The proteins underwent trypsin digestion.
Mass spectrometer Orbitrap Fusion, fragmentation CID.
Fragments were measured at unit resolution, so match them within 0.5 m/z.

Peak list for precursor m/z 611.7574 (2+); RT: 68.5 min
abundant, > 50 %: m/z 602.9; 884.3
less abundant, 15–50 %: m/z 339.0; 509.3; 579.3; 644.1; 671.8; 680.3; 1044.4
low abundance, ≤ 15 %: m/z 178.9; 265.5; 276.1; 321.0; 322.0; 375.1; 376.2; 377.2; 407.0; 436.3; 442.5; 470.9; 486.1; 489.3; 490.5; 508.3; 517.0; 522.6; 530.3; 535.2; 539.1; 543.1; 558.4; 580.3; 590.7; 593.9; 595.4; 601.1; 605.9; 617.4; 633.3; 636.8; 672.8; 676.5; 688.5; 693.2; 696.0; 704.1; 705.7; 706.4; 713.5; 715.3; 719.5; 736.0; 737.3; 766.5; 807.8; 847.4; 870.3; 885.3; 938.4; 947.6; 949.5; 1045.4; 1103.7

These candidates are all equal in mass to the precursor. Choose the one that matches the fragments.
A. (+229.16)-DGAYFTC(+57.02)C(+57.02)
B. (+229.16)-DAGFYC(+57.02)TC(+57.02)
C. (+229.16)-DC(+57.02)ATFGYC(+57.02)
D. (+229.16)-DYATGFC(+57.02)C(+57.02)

Answer: D
Matching the b and y ions to the spectrum gives 5 for A, 3 for B, 2 for C and 12 for D.

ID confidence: near certain
Matched peaks: 178.9 (y1), 339.0 (y2), 486.1 (y3), 543.1 (y4), 644.1 (y5), 508.3 (b2), 579.3 (b3), 680.3 (b4), 884.3 (b6), 1044.4 (b7), 321.0 (y2-H2O), 602.9 (precursor-H2O++), 580.3 (b3 iso1), 885.3 (b6 iso1), 1045.4 (b7 iso1)